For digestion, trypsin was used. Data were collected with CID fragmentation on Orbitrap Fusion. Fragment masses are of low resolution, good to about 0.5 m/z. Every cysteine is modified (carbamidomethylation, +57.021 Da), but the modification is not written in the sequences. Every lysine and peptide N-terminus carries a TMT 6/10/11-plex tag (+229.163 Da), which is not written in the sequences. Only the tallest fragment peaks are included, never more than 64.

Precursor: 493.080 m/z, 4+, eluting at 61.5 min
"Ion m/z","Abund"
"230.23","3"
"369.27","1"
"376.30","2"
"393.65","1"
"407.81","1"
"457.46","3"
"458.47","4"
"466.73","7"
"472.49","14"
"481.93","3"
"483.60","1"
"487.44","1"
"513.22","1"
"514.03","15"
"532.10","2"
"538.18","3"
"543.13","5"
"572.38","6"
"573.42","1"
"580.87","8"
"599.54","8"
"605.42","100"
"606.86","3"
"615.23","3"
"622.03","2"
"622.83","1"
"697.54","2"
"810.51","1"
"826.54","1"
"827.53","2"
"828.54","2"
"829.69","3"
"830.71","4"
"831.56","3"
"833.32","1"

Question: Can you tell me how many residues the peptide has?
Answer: Length: 9 residues.

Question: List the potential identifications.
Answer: LNKEPKPVK, almost certain, 98%

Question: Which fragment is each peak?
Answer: y(1) (376.30) | y(3) (572.38) | y(5)²⁺ (514.03) | b(4)²⁺ (472.49) | y(3)+i (573.42)